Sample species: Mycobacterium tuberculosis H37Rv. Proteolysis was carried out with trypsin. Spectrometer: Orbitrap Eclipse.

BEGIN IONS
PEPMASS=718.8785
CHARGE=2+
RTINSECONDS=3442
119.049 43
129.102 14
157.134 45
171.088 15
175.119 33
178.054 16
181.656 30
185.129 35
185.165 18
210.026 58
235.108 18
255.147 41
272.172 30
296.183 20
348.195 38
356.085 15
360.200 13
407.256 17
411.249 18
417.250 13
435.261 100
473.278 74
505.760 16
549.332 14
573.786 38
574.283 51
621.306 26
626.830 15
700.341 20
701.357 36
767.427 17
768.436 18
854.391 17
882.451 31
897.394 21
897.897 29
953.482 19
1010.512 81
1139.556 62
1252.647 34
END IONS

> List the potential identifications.
AILEGADEQVHVR (confidence 99%)

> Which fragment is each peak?
y(9)+ = 1010.512, y(10)+ = 1139.556, b(11)-NH3++ 13C = 574.283, a(2)+ = 157.134, b(11)-NH3++ = 573.786, b(2)+ = 185.129, y(11)+ = 1252.647, y(1)+ = 175.119, y(7)+ = 882.451, y(8)+ = 953.482, y(3)+ = 411.249, y(6)+ = 767.427, y(9)++ = 505.760, y(11)++ = 626.830